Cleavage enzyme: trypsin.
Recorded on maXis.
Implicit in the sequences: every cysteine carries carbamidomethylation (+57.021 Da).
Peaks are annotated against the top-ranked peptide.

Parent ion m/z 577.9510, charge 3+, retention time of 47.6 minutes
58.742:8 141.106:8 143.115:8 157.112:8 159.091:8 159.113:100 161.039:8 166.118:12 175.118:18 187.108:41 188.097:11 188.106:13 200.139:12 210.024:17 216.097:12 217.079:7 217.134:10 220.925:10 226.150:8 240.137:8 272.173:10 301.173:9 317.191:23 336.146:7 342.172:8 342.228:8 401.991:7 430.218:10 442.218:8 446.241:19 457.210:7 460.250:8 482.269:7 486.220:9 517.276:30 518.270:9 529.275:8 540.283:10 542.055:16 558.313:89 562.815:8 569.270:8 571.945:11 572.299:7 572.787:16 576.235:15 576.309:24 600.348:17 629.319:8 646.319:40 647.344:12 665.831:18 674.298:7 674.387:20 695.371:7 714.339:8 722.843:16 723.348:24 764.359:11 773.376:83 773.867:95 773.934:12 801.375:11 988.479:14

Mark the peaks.
175.118	y1
317.191	y3
446.241	y4
517.276	y5
646.319	y6
988.479	y9
572.787	y10++
665.831	y11++
722.843	y12++
773.376	y13++
187.108	b2
486.220	y9-NH3++
714.339	y12-NH3++
764.359	y13-H2O++
159.113	a2
571.945	parent-H2O+++
216.097	internal TN
159.091	immonium W
723.348	y12++ iso1

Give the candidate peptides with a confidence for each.
1) SVTNWRDQVEAEAAR (prob. 99%)